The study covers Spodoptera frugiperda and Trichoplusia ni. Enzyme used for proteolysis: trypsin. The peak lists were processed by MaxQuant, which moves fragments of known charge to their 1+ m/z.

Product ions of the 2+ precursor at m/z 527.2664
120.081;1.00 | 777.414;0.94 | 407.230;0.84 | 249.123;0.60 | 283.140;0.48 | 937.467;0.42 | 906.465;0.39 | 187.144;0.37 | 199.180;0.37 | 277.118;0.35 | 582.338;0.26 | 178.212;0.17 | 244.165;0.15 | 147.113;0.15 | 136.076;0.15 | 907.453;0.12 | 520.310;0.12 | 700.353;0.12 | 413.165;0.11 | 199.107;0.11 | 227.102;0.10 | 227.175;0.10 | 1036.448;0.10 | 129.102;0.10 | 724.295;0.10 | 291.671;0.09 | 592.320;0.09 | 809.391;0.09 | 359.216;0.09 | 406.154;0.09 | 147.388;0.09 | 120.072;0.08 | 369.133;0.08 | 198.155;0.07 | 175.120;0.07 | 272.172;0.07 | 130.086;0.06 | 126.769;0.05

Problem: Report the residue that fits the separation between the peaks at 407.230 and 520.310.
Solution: Gap: 113.080 | Match: leucine or isoleucine (L/I) | Residue mass: 113.084

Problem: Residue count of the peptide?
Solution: It contains 8 residues.

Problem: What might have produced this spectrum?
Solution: FEEQLPYK - 0.99

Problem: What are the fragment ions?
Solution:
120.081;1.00 F immonium | 777.414;0.94 y6 | 407.230;0.84 y3 | 249.123;0.60 a2 | 283.140;0.48 ? | 937.467;0.42 ? | 906.465;0.39 y7 | 187.144;0.37 ? | 199.180;0.37 ? | 277.118;0.35 b2 | 582.338;0.26 ? | 178.212;0.17 ? | 244.165;0.15 ? | 147.113;0.15 y1 | 136.076;0.15 Y immonium | 907.453;0.12 ? | 520.310;0.12 y4 | 700.353;0.12 ? | 413.165;0.11 ? | 199.107;0.11 ? | 227.102;0.10 ? | 227.175;0.10 ? | 1036.448;0.10 ? | 129.102;0.10 y1-H2O | 724.295;0.10 ? | 291.671;0.09 ? | 592.320;0.09 ? | 809.391;0.09 ? | 359.216;0.09 ? | 406.154;0.09 ? | 147.388;0.09 ? | 120.072;0.08 ? | 369.133;0.08 ? | 198.155;0.07 ? | 175.120;0.07 ? | 272.172;0.07 ? | 130.086;0.06 y1-NH3 | 126.769;0.05 ?

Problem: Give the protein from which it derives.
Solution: Neurofibromin isoform X1 (LOC118280223, A0A9R0E3Y2, Spodoptera frugiperda), residues 17 to 24 (not unique: other genes encoding it, 2).